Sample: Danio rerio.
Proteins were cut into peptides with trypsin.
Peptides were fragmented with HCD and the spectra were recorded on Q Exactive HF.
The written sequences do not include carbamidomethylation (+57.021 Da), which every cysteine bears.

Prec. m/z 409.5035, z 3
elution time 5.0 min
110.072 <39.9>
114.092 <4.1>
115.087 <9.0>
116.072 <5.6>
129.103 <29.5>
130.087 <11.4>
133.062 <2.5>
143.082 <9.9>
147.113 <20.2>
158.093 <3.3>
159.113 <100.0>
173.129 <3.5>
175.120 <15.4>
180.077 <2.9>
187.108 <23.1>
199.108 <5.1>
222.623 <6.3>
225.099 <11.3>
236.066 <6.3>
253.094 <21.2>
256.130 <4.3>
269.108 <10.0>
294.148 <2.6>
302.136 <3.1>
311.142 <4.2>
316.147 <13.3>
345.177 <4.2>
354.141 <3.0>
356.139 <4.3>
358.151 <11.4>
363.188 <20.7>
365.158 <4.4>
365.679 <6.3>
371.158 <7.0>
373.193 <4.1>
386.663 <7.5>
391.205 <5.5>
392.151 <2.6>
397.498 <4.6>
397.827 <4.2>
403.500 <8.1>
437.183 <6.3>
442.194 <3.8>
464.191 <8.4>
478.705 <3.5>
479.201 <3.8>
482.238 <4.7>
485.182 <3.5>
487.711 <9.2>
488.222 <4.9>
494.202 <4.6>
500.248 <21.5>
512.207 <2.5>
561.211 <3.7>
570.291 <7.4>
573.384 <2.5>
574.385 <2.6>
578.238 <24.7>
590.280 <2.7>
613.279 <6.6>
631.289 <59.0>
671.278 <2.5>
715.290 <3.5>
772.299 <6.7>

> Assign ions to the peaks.
mz,ion
110.072,imm(H)
578.238,y(4)
253.094,b(2)
175.120,y(1)
358.151,y(5) 2+
225.099,a(2)
487.711,y(8) 2+
464.191,y(3)
403.500,prec-H2O 3+
386.663,y(6) 2+
437.183,y(7) 2+
494.202,b(5)-H2O
479.201,y(8)-NH3 2+
561.211,y(4)-NH3
715.290,y(5)
478.705,y(8)-H2O 2+
158.093,y(1)-NH3
354.141,b(3)
512.207,b(5)

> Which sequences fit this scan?
DHTTGHNCER, near certain

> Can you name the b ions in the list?
b2, b3 and b5.

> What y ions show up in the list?
y1, y3, y4, y5, y6, y7 and y8.

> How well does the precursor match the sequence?
The theoretical value, m/z 409.5038, yields a relative error of -0.6 ppm.

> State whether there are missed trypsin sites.
The peptide contains none.